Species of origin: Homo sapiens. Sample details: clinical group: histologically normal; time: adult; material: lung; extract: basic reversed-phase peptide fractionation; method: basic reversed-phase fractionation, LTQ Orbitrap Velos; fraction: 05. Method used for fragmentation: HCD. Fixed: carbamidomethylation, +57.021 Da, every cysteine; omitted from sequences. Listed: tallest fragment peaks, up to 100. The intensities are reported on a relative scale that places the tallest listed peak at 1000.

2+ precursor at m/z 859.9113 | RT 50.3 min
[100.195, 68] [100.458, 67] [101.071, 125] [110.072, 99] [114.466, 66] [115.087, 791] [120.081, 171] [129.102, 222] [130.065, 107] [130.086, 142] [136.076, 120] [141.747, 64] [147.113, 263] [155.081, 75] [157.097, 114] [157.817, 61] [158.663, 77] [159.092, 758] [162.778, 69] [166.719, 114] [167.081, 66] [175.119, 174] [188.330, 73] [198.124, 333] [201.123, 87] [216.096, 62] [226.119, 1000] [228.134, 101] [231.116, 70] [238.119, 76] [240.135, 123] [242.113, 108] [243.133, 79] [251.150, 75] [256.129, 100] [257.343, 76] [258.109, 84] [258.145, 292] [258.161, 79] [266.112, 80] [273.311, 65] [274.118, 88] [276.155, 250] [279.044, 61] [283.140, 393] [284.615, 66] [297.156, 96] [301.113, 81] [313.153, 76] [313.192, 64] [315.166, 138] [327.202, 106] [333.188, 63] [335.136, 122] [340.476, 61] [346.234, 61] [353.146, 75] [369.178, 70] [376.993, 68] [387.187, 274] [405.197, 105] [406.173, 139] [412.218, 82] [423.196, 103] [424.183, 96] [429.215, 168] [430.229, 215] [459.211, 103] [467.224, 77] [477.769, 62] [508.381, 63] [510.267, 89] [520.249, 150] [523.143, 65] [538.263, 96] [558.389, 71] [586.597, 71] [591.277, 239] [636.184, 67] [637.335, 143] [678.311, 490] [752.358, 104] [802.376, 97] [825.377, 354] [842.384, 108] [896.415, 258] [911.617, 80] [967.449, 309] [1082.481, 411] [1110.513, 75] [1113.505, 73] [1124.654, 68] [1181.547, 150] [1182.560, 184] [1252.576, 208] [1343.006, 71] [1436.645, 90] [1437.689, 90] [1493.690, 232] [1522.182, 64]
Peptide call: PQGPSAVDAAFSWEEK, probability 0.99
Formula: C77H111N19O26
Calculated monoisotopic mass: 1717.7948 Da
Precursor error: +7.7 ppm
Backbone bonds with an ion: 13 of 15
Protein match: Hemopexin (HPX, P02790)
Position in protein: 302-317
Protein's organism: Homo sapiens
Precursor neutral mass: 1717.808 Da
Order taken from the database: P1-Q2, P4-S5
Interpreted peaks: imm Q at 101.07; imm F at 120.08; y(1)-H2O+ at 129.10; y(1)-NH3+ at 130.09; y(1)+ at 147.11; internal GP at 155.08; imm W at 159.09; a(2)+ at 198.12; b(2)+ at 226.12; internal PSA-H2O at 238.12; internal GPS at 242.11; internal PSA at 256.13; internal DAA at 258.11; y(2)-H2O+ at 258.15; b(3)-NH3+ at 266.11; internal SW at 274.12; y(2)+ at 276.16; b(3)+ at 283.14; internal GPSA at 313.15; y(3)-H2O+ at 387.19; y(3)+ at 405.20; b(5)+ at 467.22; a(6)+ at 510.27; b(6)-H2O+ at 520.25; b(6)+ at 538.26; y(4)+ at 591.28; b(7)+ at 637.34; y(5)+ at 678.31; b(8)+ at 752.36; y(15)-H2O++ at 802.38; y(6)+ at 825.38; y(7)+ at 896.42; y(8)+ at 967.45; y(9)+ at 1082.48; b(12)-H2O+ at 1110.51; y(10)+ at 1181.55; y(10)+ isotope at 1182.56; y(11)+ at 1252.58; y(14)+ at 1493.69